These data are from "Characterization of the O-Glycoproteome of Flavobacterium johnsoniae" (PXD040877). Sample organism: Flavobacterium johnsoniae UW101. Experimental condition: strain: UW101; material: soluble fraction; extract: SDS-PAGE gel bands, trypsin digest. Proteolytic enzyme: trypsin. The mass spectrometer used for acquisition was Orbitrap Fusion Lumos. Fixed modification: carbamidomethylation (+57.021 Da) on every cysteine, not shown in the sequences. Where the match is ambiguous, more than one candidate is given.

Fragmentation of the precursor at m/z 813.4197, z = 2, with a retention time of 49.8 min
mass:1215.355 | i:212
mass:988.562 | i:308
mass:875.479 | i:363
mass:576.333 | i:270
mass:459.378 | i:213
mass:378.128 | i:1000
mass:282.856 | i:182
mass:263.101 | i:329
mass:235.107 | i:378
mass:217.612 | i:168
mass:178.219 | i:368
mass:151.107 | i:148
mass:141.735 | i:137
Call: FDDFLLADILNTTK
Confidence: 90%
Molecular formula: C75H116N16O24
Monoisotopic mass: 1624.8348 Da
Precursor mass error: -6.1 ppm
Bond coverage: 5 of 13
Source protein: Magnesium transport protein CorA (corA, A5FE26)
Protein positions: 83-96
Organism: Flavobacterium johnsoniae
Order not fixed by the main ion series: F1-D2, F4-L5, A7-I9, L10-K14
Assigned peaks: 235.107: a2, 263.101: b2, 378.128: b3, 576.333: y5, 875.479: y8, 988.562: y9